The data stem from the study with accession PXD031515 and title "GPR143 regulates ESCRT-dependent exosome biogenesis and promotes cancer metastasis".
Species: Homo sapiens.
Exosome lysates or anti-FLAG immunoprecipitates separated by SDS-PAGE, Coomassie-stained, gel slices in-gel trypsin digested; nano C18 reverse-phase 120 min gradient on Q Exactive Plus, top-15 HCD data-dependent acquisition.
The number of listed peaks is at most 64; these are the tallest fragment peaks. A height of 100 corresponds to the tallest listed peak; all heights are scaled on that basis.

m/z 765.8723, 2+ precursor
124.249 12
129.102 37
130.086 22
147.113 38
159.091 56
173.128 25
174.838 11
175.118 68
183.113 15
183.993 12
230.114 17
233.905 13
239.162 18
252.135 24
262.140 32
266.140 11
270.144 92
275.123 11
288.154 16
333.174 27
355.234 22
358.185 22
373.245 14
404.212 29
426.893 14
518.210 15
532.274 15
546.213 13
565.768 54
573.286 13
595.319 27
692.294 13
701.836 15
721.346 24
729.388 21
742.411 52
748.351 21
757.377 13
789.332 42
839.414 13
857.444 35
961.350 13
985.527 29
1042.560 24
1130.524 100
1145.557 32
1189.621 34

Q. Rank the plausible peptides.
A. AGAWC[Carbamidomethyl]KDPLQAADK (firm, 99%)

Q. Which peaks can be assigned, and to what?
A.
y1-H2O: 129.102
y1-NH3: 130.086
y1: 147.113
immonium W: 159.091
y2: 262.140
y3: 333.174
y4: 404.212
a5: 518.210
y5: 532.274
b5: 546.213
y10(2+): 573.286
y12(2+): 701.836
y13-H2O(2+): 721.346
y7: 742.411
b7: 789.332
y8-H2O: 839.414
y8: 857.444
y9: 985.527
y10: 1145.557

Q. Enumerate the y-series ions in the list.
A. y1, y2, y3, y4, y5, y7, y8, y9, y10 and y12.

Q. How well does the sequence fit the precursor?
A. Theory gives m/z 765.8721; the error is then +0.3 ppm.

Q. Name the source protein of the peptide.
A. Adhesion G protein-coupled receptor L2 (ADGRL2, O95490), residues 156 to 169.